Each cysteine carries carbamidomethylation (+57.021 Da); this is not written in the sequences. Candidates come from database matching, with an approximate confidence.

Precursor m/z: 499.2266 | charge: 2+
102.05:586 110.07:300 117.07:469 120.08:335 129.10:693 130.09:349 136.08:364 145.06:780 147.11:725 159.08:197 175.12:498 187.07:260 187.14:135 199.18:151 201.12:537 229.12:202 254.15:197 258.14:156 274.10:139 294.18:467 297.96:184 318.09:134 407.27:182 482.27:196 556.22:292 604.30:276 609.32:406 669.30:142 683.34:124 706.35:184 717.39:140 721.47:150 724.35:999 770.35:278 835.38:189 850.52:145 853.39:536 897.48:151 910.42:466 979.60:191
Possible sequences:
- SGEDSDIFK (confidence 0.99)
Molecular formula: C42H64N10O18
Error: -1.4 ppm
Explained intensity: 67%
Bond coverage: 7 of 8
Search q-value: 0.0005
Measured neutral mass: 996.439 Da
Order not shown by the fragments: S5-D6
Ion assignments: 724.35 is y6, 145.06 is b2, 147.11 is y1, 129.10 is y1-H2O, 102.05 is imm. E, 201.12 is int. DI-CO, 853.39 is y7, 117.07 is a2, 294.18 is y2, 910.42 is y8, 609.32 is y5, 130.09 is y1-NH3, 120.08 is imm. F, 187.07 is int. GE, 229.12 is int. DI, 159.08 is int. GE-CO, 835.38 is y7-H2O, 407.27 is y3, 274.10 is b3, 318.09 is int. DSD

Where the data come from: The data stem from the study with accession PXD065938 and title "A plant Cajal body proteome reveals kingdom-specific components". Taxon: Nicotiana benthamiana. Sample conditions: material: leaf nuclear fractions and isolated Cajal bodies; extract: fluorescence-activated sorted nuclei and particles, crosslink reversed; method: label-free, Orbitrap Exploris 480, top20 HCD; pooled peak list. Cleaved with trypsin. Where isotope peaks gave a fragment's charge, it was converted to its singly charged m/z.